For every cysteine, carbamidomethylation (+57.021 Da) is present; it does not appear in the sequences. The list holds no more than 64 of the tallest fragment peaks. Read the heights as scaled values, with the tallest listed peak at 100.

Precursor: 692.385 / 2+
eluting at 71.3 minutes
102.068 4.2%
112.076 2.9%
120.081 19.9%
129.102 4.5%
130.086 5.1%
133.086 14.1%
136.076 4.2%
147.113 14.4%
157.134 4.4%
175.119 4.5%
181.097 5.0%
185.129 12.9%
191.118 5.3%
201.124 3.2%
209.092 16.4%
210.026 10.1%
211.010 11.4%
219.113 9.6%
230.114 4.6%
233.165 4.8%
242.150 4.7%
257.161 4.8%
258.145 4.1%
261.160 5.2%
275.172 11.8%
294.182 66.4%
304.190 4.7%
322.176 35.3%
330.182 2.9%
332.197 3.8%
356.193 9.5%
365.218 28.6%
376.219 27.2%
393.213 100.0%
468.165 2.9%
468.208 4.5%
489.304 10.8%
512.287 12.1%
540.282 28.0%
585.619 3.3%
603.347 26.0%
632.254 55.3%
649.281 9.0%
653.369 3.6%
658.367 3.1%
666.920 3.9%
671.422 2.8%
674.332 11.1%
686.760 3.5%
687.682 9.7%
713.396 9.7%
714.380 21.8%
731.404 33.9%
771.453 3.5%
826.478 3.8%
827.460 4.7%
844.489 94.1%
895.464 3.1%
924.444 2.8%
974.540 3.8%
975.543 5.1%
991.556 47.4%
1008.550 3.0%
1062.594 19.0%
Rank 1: (pyro)-QPIAFLQNLTQK
Conf.: near certain
Modified residues: cyclisation to pyroglutamate on the N-terminus | Molecular formula: C64H102N16O18 | Calculated mass: 1382.7558 Da | Bonds covered: 10 of 11 | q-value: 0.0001 | Source protein: Sll1233 protein (sll1233, P74011) | Residues: 142-153 | Species: Synechocystis sp. | Order taken from the database: Q1-P2
Interpreted peaks:
102.068 4.2% <?>
112.076 2.9% <?>
120.081 19.9% <Imm-F>
129.102 4.5% <y1-18>
130.086 5.1% <y1-17>
133.086 14.1% <?>
136.076 4.2% <?>
147.113 14.4% <y1>
157.134 4.4% <internal IA-28>
175.119 4.5% <?>
181.097 5.0% <a2>
185.129 12.9% <internal IA>
191.118 5.3% <internal AF-28>
201.124 3.2% <?>
209.092 16.4% <b2>
210.026 10.1% <?>
211.010 11.4% <?>
219.113 9.6% <internal AF>
230.114 4.6% <internal TQ>
233.165 4.8% <internal FL-28>
242.150 4.7% <internal LQ>
257.161 4.8% <y2-18>
258.145 4.1% <y2-17>
261.160 5.2% <internal FL>
275.172 11.8% <y2>
294.182 66.4% <a3>
304.190 4.7% <?>
322.176 35.3% <b3>
330.182 2.9% <?>
332.197 3.8% <internal IAF>
356.193 9.5% <internal LQN>
365.218 28.6% <a4>
376.219 27.2% <y3>
393.213 100.0% <b4>
468.165 2.9% <?>
468.208 4.5% <?>
489.304 10.8% <y4>
512.287 12.1% <a5>
540.282 28.0% <b5>
585.619 3.3% <?>
603.347 26.0% <y5>
632.254 55.3% <?>
649.281 9.0% <?>
653.369 3.6% <b6>
658.367 3.1% <?>
666.920 3.9% <?>
671.422 2.8% <?>
674.332 11.1% <?>
686.760 3.5% <?>
687.682 9.7% <?>
713.396 9.7% <y6-18>
714.380 21.8% <y6-17>
731.404 33.9% <y6>
771.453 3.5% <?>
826.478 3.8% <y7-18>
827.460 4.7% <y7-17>
844.489 94.1% <y7>
895.464 3.1% <b8>
924.444 2.8% <?>
974.540 3.8% <?>
975.543 5.1% <?>
991.556 47.4% <y8>
1008.550 3.0% <b9>
1062.594 19.0% <y9>

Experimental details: The sample under study is from Synechocystis sp. PCC 6803 substr. GT-I. enzyme=trypsin. For these measurements the instrument was Q Exactive HF and fragmentation was done by HCD.